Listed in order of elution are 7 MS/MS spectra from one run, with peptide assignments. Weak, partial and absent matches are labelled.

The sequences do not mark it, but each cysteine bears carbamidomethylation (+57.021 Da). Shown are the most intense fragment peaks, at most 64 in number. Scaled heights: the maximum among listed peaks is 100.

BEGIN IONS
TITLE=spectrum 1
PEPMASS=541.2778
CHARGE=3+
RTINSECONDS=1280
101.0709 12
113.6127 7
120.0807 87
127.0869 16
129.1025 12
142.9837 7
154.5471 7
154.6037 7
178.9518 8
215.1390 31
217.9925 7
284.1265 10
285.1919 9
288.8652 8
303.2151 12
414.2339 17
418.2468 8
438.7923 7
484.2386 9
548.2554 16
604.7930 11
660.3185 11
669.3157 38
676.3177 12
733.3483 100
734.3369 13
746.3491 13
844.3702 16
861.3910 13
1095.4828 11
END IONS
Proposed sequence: IK[Carbamyl]ELSFQGEEDRK [more likely than not, 80%] or [Carbamyl]-IKELSFQGEEDRK [less likely, 10%]
The fragments leave the site open.
Precursor neutral mass: 1620.812 Da
Peak assignments, assuming the first:
101.0709 immonium Q
120.0807 immonium F
129.1025 y1-H2O
285.1919 b2
303.2151 y2
414.2339 b3
418.2468 y3
548.2554 y9(2+)
604.7930 y10(2+)
660.3185 b11(2+)
669.3157 y11(2+)
676.3177 y5
733.3483 y6
746.3491 y12-NH3(2+)
844.3702 y7-NH3
861.3910 y7

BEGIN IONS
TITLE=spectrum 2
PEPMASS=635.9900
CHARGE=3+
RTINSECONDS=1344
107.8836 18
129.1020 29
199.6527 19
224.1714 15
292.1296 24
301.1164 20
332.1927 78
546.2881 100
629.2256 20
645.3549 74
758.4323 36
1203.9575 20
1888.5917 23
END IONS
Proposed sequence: FKGEVSAEGDQLVVN[Deamidated]GQK [about even, 60%] or anything else [about even, 40%]
Precursor neutral mass: 1904.948 Da
Peak assignments:
129.1020 y1-H2O
301.1164 int GDQ
332.1927 y3
546.2881 y5
645.3549 y6
758.4323 y7

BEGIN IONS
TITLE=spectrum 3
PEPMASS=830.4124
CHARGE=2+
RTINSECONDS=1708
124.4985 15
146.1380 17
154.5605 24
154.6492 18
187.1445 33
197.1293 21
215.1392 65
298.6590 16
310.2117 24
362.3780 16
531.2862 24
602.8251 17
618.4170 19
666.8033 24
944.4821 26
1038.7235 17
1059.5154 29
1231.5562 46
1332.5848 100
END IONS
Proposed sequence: ITITGDN[Deamidated]GQEVEINR [highly likely, 90%]
Intensity explained: 71%; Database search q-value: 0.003; Precursor neutral mass: 1658.810 Da
Peak assignments:
187.1445 a2
197.1293 b2-H2O
215.1392 b2
310.2117 b3-H2O
531.2862 y4
666.8033 y12(2+)
944.4821 y8
1059.5154 y9
1231.5562 y11
1332.5848 y12

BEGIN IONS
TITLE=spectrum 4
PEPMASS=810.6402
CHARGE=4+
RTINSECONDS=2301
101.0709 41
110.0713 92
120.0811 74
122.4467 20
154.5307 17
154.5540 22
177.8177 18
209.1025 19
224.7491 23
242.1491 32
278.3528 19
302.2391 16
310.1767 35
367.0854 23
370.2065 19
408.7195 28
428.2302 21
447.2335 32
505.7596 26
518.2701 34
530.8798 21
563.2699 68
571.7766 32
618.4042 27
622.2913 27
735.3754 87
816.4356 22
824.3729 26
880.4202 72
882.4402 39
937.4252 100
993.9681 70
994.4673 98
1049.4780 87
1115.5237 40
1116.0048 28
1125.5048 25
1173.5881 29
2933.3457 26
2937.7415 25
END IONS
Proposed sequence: LQQHN[Deamidated]LFQDQIDIGDHYDIEANIAHYK [highly likely, 95%]
Intensity explained: 70%; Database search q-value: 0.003; Precursor neutral mass: 3238.532 Da
Peak assignments:
101.0709 immonium Q
110.0713 immonium H
120.0811 immonium F
209.1025 int AH
242.1491 b2
310.1767 y2
370.2065 b3
408.7195 y7(2+)
447.2335 y3
505.7596 b8(2+)
518.2701 y4
563.2699 b9(2+)
622.2913 b5
735.3754 b6
816.4356 y7
882.4402 b7
937.4252 y16(2+)
993.9681 y17(2+)
994.4673 y17(2+) isotope
1049.4780 y18-NH3(2+)
1115.5237 y19(2+)
1173.5881 y10

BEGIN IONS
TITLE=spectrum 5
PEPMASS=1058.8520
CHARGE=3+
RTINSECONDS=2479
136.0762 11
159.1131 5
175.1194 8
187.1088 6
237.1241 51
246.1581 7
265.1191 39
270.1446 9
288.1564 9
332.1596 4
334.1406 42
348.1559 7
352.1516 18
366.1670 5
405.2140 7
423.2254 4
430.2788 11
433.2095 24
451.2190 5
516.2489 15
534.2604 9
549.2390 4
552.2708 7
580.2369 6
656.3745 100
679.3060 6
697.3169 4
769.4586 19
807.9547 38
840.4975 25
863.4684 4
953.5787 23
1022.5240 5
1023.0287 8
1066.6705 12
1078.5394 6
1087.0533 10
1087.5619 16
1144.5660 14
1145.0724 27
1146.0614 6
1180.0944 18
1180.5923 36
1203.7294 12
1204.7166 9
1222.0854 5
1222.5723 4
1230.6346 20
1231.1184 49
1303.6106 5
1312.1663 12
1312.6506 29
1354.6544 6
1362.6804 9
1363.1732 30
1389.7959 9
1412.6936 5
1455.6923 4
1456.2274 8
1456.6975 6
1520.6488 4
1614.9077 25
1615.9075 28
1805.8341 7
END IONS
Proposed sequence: TYSVTYTADENGFQ[Ammonia-loss]PQGEHLLAIPEAIAR [more likely than not, 70%] or anything else [less likely, 30%]
Precursor neutral mass: 3173.534 Da
Peak assignments:
136.0762 immonium Y
159.1131 int SV-CO
175.1194 y1
187.1088 int SV
237.1241 a2
246.1581 y2
265.1191 b2
270.1446 int SVT-H2O
288.1564 int SVT
334.1406 b3-H2O
348.1559 int TYT-H2O
352.1516 b3
366.1670 int TYT
423.2254 a4
430.2788 y4
433.2095 b4-H2O
451.2190 b4
534.2604 b5-H2O
552.2708 b5
656.3745 y6
697.3169 b6-H2O
769.4586 y7
807.9547 y15(2+)
840.4975 y8
863.4684 y16(2+)
953.5787 y9
1022.5240 y19(2+)
1023.0287 y19(2+) isotope
1066.6705 y10
1078.5394 y20-NH3(2+)
1087.0533 y20(2+)
1087.5619 y20(2+) isotope
1144.5660 y21(2+)
1145.0724 y21(2+) isotope
1180.0944 y22(2+)
1180.5923 y22(2+) isotope
1203.7294 y11
1222.0854 y23-NH3(2+)
1230.6346 y23(2+)
1303.6106 y24-NH3(2+)
1312.1663 y24(2+)
1362.6804 y25(2+)
1363.1732 y25(2+) isotope
1389.7959 y13
1455.6923 y27(2+)
1456.6975 b27-NH3(2+)
1614.9077 y15
1615.9075 y15 isotope

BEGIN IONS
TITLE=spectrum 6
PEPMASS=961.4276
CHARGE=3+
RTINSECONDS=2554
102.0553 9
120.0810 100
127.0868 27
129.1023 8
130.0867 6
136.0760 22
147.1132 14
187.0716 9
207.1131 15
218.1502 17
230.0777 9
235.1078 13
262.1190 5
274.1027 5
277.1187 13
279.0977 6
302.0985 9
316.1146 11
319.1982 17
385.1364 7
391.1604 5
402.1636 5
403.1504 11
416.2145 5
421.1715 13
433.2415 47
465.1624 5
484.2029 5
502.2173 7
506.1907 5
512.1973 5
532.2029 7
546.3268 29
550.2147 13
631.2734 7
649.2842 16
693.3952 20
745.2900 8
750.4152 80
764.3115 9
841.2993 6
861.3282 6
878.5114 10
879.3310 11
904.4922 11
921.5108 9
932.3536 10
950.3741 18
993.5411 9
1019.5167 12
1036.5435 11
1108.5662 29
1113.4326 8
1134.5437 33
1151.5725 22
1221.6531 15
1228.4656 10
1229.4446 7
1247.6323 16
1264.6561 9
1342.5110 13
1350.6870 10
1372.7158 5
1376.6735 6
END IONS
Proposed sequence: FSGEEVDDAYDNFEIDDK[Carbamyl]GFINTAK [highly likely, 90%]
Intensity explained: 81%; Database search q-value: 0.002; Precursor neutral mass: 2881.261 Da
Peak assignments:
102.0553 immonium E
120.0810 immonium F
129.1023 y1-H2O
130.0867 y1-NH3
136.0760 immonium Y
147.1132 y1
187.0716 int GE
207.1131 a2
218.1502 y2
230.0777 int DN
235.1078 b2
262.1190 int NF
274.1027 int SGE
277.1187 int FE
279.0977 int YD
302.0985 int DDA
316.1146 int GEE
319.1982 y3
391.1604 int NFE
402.1636 int DDK[Carbamyl]
416.2145 y4-NH3
421.1715 b4
433.2415 y4
465.1624 int DDAY
506.1907 int DNFE
532.2029 b5-H2O
546.3268 y5
550.2147 b5
631.2734 b6-H2O
649.2842 b6
693.3952 y6
750.4152 y7
764.3115 b7
861.3282 b8-H2O
879.3310 b8
904.4922 y8-NH3
921.5108 y8
950.3741 b9
1019.5167 y9-NH3
1036.5435 y9
1113.4326 b10
1134.5437 y10-NH3
1151.5725 y10
1228.4656 b11
1247.6323 y11-NH3
1264.6561 y11
1342.5110 b12
1376.6735 y12-NH3

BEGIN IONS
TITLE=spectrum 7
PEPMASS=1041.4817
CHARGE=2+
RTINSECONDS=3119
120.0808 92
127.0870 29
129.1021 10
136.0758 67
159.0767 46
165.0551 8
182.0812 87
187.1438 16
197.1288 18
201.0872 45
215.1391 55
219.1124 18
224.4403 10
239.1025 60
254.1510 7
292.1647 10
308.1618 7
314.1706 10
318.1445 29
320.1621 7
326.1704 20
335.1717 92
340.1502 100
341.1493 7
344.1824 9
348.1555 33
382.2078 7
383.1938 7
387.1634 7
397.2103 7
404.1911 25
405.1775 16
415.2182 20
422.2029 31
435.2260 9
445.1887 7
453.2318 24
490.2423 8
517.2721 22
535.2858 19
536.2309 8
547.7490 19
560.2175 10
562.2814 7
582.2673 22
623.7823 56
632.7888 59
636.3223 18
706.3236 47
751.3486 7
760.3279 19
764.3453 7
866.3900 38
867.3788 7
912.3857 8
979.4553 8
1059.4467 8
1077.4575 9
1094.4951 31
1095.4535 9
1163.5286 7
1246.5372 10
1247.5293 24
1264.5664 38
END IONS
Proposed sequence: YK[Carbamyl]SITDDLDSTFAELTGY [highly likely, 85%] or [Carbamyl]-YKSITDDLDSTFAELTGY [less likely, 5%]
The fragments leave the site open.
Intensity explained: 80%; Precursor neutral mass: 2080.949 Da
Peak assignments, assuming the first:
120.0808 immonium F
136.0758 immonium Y
159.0767 int TG
182.0812 y1
187.1438 int IT-CO
197.1288 int IT-H2O
201.0872 int AE
215.1391 int IT
219.1124 int FA
239.1025 y2
314.1706 int AEL
318.1445 b2-NH3
320.1621 int TFA
326.1704 int ELT-H2O
335.1717 b2
340.1502 y3
344.1824 int ELT
348.1555 int FAE
404.1911 b3-H2O
405.1775 b3-NH3
415.2182 int AELT
422.2029 b3
435.2260 y4-H2O
445.1887 int ITDD
453.2318 y4
517.2721 b4-H2O
535.2858 b4
547.7490 b9(2+)
582.2673 y5
632.7888 b11-H2O(2+)
706.3236 b12-H2O(2+)
751.3486 b6
866.3900 b7
979.4553 b8
1077.4575 b9-NH3
1094.4951 b9
1163.5286 b10-H2O
1264.5664 b11-H2O

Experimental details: In terms of species, the sample is from Periplaneta americana. Recorded for this sample: material: brain tissue; treatment: commercial pesticide (Laxman Rekha). Enzymatic digestion was performed using trypsin. The instrument was Q Exactive, and the fragmentation method was HCD.